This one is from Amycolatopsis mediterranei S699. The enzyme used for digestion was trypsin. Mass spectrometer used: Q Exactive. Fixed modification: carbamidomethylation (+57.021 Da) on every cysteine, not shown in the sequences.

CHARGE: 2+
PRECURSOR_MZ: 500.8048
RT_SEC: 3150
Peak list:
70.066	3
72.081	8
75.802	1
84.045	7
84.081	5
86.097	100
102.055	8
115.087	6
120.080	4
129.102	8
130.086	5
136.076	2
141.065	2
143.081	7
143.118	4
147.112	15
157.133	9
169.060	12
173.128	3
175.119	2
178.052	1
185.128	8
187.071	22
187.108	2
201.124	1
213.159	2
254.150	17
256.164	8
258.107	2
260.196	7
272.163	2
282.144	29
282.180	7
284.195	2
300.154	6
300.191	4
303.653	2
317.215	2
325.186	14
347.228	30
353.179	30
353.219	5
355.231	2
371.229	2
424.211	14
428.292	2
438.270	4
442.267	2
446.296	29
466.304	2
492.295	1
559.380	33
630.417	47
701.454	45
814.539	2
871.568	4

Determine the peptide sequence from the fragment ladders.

The precursor, m/z 500.8048 with charge state 2+, has neutral mass 999.595 Da.

y ladder as read from the C-terminus, with water plus a proton (19.018) as the base:
y1 147.112: +128.094 = K
y2 260.196: +113.084 = L/I
y3 347.228: +87.032 = S
y4 446.296: +99.068 = V
y5 559.380: +113.084 = L/I
y6 630.417: +71.037 = A
y7 701.454: +71.037 = A
y8 814.539: +113.085 = L/I
Subtracting the last y ion from MH+: 186.06 = possibly W, or A + D, or E + G (order not shown)

b ladder, starting at 1.007 for a proton, read from the N-terminus:
b(n) 187.071: +186.064 = possibly W, or A + D, or E + G (order not shown)
b(n) 300.154: +113.083 = L/I

Result: <gap 186.064>LAALVSLK, incomplete where a mass is shown. Any L could be I.

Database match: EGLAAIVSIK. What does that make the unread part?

Gap 186.064 -> EG (186.064)
Calculated mass 999.596 Da; observed 999.595 Da.

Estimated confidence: 0.99
Assignments:
86.097 imm L/I
630.417 y6
701.454 y7
559.380 y5
353.179 b4-H2O
347.228 y3
446.296 y4
282.144 b3-H2O
187.071 b2
147.112 y1
169.060 b2-H2O
157.133 internal-LA-CO
185.128 internal-LA
129.102 y1-H2O
72.081 imm V
256.164 internal-LAA
102.055 a1
143.081 internal-AA
84.045 imm E-H2O
260.196 y2
282.180 internal-IVS-H2O
300.154 b3
115.087 internal-AA-CO
130.086 y1-NH3
84.081 imm K-NH3
300.191 internal-IVS
173.128 internal-SI-CO
213.159 internal-IV
814.539 y8
284.195 internal-AIV
371.229 internal-AIVS
187.108 internal-VS
355.231 internal-AAIV
272.163 a3
201.124 internal-SI
492.295 precursor-NH3(2+)